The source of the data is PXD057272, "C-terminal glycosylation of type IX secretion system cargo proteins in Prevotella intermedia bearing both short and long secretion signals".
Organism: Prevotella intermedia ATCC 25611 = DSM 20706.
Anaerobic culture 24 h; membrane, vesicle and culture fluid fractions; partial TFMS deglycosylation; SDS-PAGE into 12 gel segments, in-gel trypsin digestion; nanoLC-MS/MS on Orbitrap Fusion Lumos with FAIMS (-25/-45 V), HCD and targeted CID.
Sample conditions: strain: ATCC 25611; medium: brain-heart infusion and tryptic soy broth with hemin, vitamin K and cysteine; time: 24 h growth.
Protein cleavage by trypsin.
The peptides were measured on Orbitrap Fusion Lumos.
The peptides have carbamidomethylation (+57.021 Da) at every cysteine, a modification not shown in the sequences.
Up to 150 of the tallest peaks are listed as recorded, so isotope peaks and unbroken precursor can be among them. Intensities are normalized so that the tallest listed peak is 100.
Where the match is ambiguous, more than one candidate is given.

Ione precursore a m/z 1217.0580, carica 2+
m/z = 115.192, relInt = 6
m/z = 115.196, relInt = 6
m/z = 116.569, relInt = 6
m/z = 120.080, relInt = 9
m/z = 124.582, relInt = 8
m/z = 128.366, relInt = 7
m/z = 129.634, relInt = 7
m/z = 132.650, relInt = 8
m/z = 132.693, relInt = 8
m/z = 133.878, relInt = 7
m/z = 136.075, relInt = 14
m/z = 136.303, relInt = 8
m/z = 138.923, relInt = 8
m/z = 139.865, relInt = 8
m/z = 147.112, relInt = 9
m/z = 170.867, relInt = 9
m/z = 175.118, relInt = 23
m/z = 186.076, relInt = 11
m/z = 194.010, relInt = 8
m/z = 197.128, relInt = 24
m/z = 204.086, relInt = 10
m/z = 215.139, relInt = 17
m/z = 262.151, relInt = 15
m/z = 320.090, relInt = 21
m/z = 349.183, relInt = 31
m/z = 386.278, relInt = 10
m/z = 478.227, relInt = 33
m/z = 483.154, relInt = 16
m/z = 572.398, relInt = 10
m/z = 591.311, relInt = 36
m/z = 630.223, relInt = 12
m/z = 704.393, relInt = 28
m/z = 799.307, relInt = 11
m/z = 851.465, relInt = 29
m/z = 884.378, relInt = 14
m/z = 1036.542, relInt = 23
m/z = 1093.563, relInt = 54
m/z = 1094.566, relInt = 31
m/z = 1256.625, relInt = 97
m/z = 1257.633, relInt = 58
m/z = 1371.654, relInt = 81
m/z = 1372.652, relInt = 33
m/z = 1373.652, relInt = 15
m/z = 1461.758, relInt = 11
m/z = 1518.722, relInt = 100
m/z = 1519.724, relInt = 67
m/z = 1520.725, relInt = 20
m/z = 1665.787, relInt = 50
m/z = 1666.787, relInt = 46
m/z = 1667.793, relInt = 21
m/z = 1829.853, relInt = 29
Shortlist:
- LTADGM[+15.9949]YFFDYGNAFLLESSR [0.99]
PTMs: oxidation on M6 | Mass error: +0.8 ppm | Matched intensity: 81% | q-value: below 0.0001 | Taxon: Prevotella intermedia | Neutral mass: 2432.101 Da | Stretches of unproven order: L1-T2, A3-Y7, N13-A14
Matched peaks:
175.118 → y1
262.151 → y2
349.183 → y3
478.227 → y4
591.311 → y5
704.393 → y6
851.465 → y7
1036.542 → y9
1093.563 → y10
1256.625 → y11
1371.654 → y12
1518.722 → y13
1665.787 → y14
215.139 → b2
197.128 → b2-H2O
320.090 → int. DGM[+15.9949]
483.154 → int. DGM[+15.9949]Y
120.080 → imm(F)
136.075 → imm(Y)
1094.566 → y10 13C
1257.633 → y11 13C
1372.652 → y12 13C
1373.652 → y12 13C2
1519.724 → y13 13C
1520.725 → y13 13C2
1666.787 → y14 13C
1667.793 → y14 13C2